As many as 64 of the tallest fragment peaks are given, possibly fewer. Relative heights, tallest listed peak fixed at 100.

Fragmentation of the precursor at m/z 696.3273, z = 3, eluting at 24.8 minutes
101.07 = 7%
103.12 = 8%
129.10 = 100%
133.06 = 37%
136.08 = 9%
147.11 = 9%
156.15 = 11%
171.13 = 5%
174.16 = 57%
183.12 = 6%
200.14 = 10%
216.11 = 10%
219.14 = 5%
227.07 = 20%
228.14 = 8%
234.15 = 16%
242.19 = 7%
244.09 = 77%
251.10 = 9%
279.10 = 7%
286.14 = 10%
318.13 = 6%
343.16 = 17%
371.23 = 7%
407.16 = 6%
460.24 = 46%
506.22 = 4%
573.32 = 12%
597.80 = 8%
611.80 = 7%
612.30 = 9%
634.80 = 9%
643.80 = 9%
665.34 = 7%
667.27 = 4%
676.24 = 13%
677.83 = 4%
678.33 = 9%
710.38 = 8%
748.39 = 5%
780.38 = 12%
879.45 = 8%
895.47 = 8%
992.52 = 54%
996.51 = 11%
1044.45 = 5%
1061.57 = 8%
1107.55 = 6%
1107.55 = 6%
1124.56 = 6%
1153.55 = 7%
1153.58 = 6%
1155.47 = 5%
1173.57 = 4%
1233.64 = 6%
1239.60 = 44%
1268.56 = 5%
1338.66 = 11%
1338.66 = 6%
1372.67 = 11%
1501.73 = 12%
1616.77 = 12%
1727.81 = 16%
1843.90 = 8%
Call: DQVQDYVDQTNAHLPESK
Certainty: high, 99%
Mods: none | Calculated mass: 2085.9603 Da | Error: -0.1 ppm | Bonds covered: 13 of 17 | Measured neutral mass: 2085.960 Da
Interpreted peaks: y2 at 234.15; y4 at 460.24; y5 at 573.32; y6 at 710.38; y8 at 895.47; y9 at 996.51; y10 at 1124.56; y11 at 1239.60; y12 at 1338.66; y13 at 1501.73; y14 at 1616.77; y16 at 1843.90; b2 at 244.09; b3 at 343.16; y1-H2O at 129.10; y10-NH3 at 1107.55; y15-NH3 at 1727.81; internal QDY at 407.16; internal VQDY at 506.22; imm. Q at 101.07; imm. Y at 136.08

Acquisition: Protein digestion was performed with trypsin.